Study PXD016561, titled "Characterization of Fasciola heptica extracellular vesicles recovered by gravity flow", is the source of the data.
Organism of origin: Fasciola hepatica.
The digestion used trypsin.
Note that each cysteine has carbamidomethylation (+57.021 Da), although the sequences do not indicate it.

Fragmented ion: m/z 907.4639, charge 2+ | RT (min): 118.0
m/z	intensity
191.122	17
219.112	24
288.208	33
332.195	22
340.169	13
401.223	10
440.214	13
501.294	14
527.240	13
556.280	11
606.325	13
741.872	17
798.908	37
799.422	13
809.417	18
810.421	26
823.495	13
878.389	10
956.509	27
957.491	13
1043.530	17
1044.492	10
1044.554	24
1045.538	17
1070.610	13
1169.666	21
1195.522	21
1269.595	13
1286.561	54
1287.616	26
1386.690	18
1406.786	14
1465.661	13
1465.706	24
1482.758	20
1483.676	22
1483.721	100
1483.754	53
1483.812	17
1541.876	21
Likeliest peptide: AFLPVNESFGFTTDLR (high)
Elemental formula: C84H124N20O25 | Monoisotopic mass: 1812.9046 Da | Precursor error: +4.7 ppm | Bonds covered: 5 of 15 | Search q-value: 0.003 | Protein: Elongation FacTor (D915_007516, A0A2H1C1M1) | Protein positions: 357-372 | Taxon: Fasciola hepatica | Observed mass: 1812.913 Da
Fragment matches: 191.122 = a(2) | 219.112 = b(2) | 288.208 = y(2) | 332.195 = b(3) | 440.214 = internal-PVNE | 741.872 = y(13)++ | 809.417 = y(7) | 1043.530 = y(9) | 1269.595 = y(11)-NH3 | 1465.706 = y(13)-NH3 | 1482.758 = y(13)